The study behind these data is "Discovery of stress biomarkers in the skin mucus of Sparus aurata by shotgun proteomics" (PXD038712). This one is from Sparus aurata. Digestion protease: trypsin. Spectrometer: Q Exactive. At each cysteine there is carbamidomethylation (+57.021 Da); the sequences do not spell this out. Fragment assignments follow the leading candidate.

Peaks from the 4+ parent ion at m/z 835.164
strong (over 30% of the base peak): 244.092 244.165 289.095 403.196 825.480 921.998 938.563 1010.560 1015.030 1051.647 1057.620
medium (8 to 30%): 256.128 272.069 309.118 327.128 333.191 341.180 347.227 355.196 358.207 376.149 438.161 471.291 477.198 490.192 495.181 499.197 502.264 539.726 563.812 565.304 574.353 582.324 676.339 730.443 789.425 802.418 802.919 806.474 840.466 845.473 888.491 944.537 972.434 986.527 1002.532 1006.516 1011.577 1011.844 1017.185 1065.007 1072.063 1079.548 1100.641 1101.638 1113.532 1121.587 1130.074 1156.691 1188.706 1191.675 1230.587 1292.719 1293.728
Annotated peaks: 244.17 [y2] | 272.07 [b2-NH3] | 289.10 [b2] | 341.18 [y3-NH3] | 355.20 [int(LPSG)] | 358.21 [y3] | 471.29 [y4] | 490.19 [b10-H2O^2+] | 499.20 [b10^2+] | 539.73 [b11-H2O^2+] | 582.32 [int(PSGIIN)] | 825.48 [y8] | 938.56 [y9] | 1017.19 [y29^3+] | 1051.65 [y10] | 1072.06 [y19^2+] | 1121.59 [y20^2+] | 1188.71 [y11]
Assignment: CQGGNNAGHTVVVDSVEYDFHLLPSGIINPK [0.90]
Calculated mass: 3336.6197 Da
Intensity explained: 33%
Cleavages seen: 11 of 30
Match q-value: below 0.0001
Taxon: Sparus aurata
Precursor neutral mass: 3336.627 Da
Residues the ladder does not order: C1-Q2, G3-T10, V13-F20, P24-I27, P30-K31